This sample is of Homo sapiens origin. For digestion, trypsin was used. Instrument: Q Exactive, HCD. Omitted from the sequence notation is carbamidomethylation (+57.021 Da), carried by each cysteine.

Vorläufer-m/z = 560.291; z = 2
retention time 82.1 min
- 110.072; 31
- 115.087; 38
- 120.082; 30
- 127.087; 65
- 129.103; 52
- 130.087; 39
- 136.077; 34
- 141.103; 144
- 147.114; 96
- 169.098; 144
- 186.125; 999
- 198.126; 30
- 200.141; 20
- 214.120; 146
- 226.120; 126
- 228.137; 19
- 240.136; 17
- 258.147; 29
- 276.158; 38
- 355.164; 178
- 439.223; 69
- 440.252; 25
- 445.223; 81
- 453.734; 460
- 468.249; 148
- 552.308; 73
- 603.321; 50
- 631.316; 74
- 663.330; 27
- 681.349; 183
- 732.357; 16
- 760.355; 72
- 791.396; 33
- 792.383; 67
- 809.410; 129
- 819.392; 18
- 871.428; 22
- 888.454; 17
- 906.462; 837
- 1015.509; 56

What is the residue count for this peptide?
Length: 9 residues.

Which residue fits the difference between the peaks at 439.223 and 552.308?
Subtraction gives 113.085, which matches the residue mass of leucine or isoleucine (L/I) (113.084).

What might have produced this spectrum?
NVPQELYEK
Conf.: very high, 99%
Other candidates: none

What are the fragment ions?
147.114  y(1)
276.158  y(2)
439.223  y(3)
552.308  y(4)
809.410  y(6)
906.462  y(7)
453.734  y(7) 2+
214.120  b(2)
681.349  b(6)
129.103  y(1)-H2O
130.087  y(1)-NH3
258.147  y(2)-H2O
663.330  y(5)-H2O
791.396  y(6)-H2O
792.383  y(6)-NH3
888.454  y(7)-H2O
445.223  y(7)-NH3 2+
186.125  a(2)
198.126  internal PQ-CO
226.120  internal PQ
355.164  internal PQE
468.249  internal PQEL
631.316  internal PQELY
760.355  internal PQELYE
136.077  immonium Y